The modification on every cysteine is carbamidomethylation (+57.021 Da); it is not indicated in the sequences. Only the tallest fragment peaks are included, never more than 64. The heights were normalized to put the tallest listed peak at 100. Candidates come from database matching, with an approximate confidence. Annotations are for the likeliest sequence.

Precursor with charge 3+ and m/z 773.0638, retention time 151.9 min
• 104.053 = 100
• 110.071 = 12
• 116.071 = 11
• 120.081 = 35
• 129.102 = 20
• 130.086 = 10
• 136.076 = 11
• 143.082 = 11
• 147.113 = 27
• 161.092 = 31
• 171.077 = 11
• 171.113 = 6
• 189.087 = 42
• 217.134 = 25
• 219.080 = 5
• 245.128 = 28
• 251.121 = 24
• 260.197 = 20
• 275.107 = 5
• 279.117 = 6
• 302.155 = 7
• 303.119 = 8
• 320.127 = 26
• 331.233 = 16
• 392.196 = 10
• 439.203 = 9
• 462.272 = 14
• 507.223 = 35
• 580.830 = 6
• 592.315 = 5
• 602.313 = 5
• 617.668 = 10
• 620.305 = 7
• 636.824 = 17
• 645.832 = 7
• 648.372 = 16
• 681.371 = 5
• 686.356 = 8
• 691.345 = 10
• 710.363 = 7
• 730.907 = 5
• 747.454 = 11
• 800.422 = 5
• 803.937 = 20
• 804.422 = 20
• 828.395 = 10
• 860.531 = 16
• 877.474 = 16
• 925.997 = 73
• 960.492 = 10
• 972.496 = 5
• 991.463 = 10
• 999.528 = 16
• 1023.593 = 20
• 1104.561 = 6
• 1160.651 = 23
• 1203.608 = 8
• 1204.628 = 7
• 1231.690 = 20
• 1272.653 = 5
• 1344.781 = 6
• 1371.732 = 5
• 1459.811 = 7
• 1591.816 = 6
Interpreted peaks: 147.11 is y1 +K; 260.20 is y2 +L; 331.23 is y3 +A; 462.27 is y4 +M; 648.37 is y6 +SV; 747.45 is y7 +V; 860.53 is y8 +L; 1023.59 is y9 +Y; 1160.65 is y10 +H; 580.83 is y10++; 1231.69 is y11 +A; 1344.78 is y12 +I; 1459.81 is y13 +D; 803.94 is y14++ +F; 877.47 is y15++ +F; 926.00 is y16++ +P; 999.53 is y17++ +F; 189.09 is b2 +TS; 320.13 is b3 +M; 129.10 is y1-H2O; 130.09 is y1-NH3; 171.08 is b2-H2O; 161.09 is a2; 217.13 is internal FP-CO; 219.08 is internal SM; 245.13 is internal FP; 251.12 is internal MF-CO; 279.12 is internal MF; 302.16 is internal VMA; 392.20 is internal FPF; 507.22 is internal PFFD; 620.31 is internal PFFDI; 691.35 is internal PFFDIA; 104.05 is M immonium; 110.07 is H immonium; 120.08 is F immonium; 136.08 is Y immonium
Suggested sequence: TSMFPFFDIAHYLVSVMALK
Chance of being right: 99%
Chemical formula: C111H165N23O27S2 | Mass error: +0.4 ppm | Matched intensity: 78% | Precursor neutral mass: 2316.170 Da | Order not fixed by the main ion series: T1-S2, S15-V16

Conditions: The origin of the sample is Mus musculus. Proteolytic enzyme: trypsin.